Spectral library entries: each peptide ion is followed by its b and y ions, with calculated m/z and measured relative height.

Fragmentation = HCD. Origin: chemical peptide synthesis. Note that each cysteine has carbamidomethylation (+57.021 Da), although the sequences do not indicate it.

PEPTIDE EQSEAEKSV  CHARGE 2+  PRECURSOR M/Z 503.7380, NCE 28
118.086	20	y1
205.118	38	y2
258.108	28	b2
333.213	48	y3
345.140	3	b3
375.187	8	y7++
439.217	3	y8++
462.256	31	y4
533.293	77	y5
662.336	23	y6
749.368	100	y7
889.390	4	b8

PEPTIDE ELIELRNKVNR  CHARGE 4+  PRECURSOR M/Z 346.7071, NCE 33
175.119	34	y1
243.134	4	b2
289.162	31	y2
300.523	7	y7+++
343.537	5	y8+++
381.232	6	y9+++
388.230	28	y3
393.738	8	y6++
450.280	59	y7++
514.802	100	y8++
516.325	8	y4
571.344	9	y9++
630.368	9	y5

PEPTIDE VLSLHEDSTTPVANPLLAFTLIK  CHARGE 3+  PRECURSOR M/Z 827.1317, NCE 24
147.113	7	y1
213.160	5	b2
260.197	5	y2
300.192	1	b3
373.281	4	y3
474.329	7	y4
491.746	1	b9++
508.331	63	y9++
542.269	6	b10++
550.335	3	b5
565.353	14	y10++
590.796	16	b11++
600.871	1	y11++
621.397	12	y5
640.330	22	b12++
675.849	26	b13++
679.377	3	b6
692.434	30	y6
698.932	74	y13++
732.870	16	b14++
749.456	4	y14++
781.396	8	b15++
794.404	4	b7
805.518	27	y7
837.938	4	b16++
881.436	3	b8
894.481	3	b17++
918.602	13	y8
929.999	1	b18++
982.484	8	b9
1003.533	1	b19++
1015.655	100	y9
1054.057	1	b20++
1083.532	52	b10
1129.698	37	y10
1134.118	1	y21++
1180.584	1	b11
1200.735	24	y11
1279.653	14	b12
1299.803	4	y12
1350.690	13	b13
1396.856	10	y13
1464.733	15	b14

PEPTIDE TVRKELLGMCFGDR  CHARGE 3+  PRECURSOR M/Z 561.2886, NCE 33
175.119	43	y1
201.123	18	b2
247.622	1	y4++
290.146	3	y2
307.685	7	b5++
327.637	17	y5++
347.167	31	y3
357.224	7	b3
364.227	22	b6++
393.157	7	y6++
420.769	15	b7++
421.668	1	y7++
449.279	4	b8++
478.210	4	y8++
485.319	7	b4
494.236	61	y4
514.800	5	b9++
594.815	3	b10++
614.362	23	b5
654.266	88	y5
663.321	2	y11++
668.349	2	b11++
727.446	29	b6
741.371	6	y12++
754.373	3	b13++
785.307	27	y6
790.905	3	y13++
840.530	11	b7
842.328	100	y7
955.412	14	y8
1028.592	5	b9
1068.496	1	y9

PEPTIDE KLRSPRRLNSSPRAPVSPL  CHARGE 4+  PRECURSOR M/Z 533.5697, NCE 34
132.102	17	y1
229.155	100	y2
242.186	1	b2
316.187	10	y3
374.572	1	b9+++
403.583	2	b10+++
432.593	1	b11+++
516.978	5	b13+++
517.302	3	y14+++
540.657	4	b14+++
573.008	4	b15+++
606.031	32	b16+++
630.698	2	y17+++
635.041	86	b17+++

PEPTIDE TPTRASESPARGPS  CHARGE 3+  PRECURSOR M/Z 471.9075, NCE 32
106.050	1	y1
199.108	7	b2
203.103	3	y2
228.632	1	b4++
260.124	2	y3
264.150	2	b5++
292.661	76	y6++
307.666	12	b6++
336.177	12	y7++
372.188	11	b7++
415.704	7	b8++
416.225	7	y4
444.215	1	y9++
456.257	2	b4
464.230	1	b9++
487.262	28	y5
557.784	5	y11++
577.799	2	b11++
584.315	100	y6
606.310	6	b12++
608.307	63	y12++
614.326	7	b6
656.834	88	y13++
671.347	26	y7
743.368	16	b7
800.390	3	y8
830.400	9	b8
887.422	1	y9
958.459	1	y10